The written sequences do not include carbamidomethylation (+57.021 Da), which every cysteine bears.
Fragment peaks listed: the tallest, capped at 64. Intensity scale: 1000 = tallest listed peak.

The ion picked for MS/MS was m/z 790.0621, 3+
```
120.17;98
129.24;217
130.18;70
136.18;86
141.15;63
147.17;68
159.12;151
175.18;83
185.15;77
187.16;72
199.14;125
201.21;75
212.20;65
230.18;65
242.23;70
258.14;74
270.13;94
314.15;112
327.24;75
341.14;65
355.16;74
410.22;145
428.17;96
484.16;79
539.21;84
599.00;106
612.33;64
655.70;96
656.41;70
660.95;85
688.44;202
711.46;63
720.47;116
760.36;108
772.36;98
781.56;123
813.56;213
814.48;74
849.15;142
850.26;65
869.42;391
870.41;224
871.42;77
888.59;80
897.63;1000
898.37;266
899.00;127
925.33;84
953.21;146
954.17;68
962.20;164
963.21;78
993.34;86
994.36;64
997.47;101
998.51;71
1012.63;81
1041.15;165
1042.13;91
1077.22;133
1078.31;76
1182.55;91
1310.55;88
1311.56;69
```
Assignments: 159.12 is immonium W, 175.18 is y1, 199.14 is b2-H2O, 270.13 is b3-H2O, 428.17 is b5-H2O, 655.70 is y12²⁺, 711.46 is y13-H2O²⁺, 720.47 is y13²⁺, 772.36 is y6, 813.56 is y14²⁺, 849.15 is y15²⁺, 869.42 is y7, 870.41 is y7 isotope, 888.59 is y16-H2O²⁺, 897.63 is y16²⁺, 962.20 is y17²⁺, 997.47 is y8, 998.51 is y8 isotope, 1012.63 is y18²⁺, 1041.15 is y19²⁺, 1182.55 is y10, 1310.55 is y12, 1311.56 is y12 isotope
Assignment: ESAGTEPAWEGAGQKPGLQIWR
Confidence: 0.99
Modified residues: none
Elemental formula: C105H158N30O33
Monoisotopic mass: 2367.1608 Da
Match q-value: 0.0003
Protein match: Gelsolin-like domain-containing protein (A0A913WVK9)
Position in protein: 31-52
Taxon: Exaiptasia diaphana

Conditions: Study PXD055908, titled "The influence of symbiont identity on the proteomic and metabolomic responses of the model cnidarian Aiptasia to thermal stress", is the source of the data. This sample is of Exaiptasia diaphana origin. Sample details: material: host tissue fraction (symbionts removed). The protein sample was treated with trypsin for digestion. Which instrument and fragmentation? Orbitrap Fusion Lumos and HCD. Fragment m/z values are accurate only to about 0.5.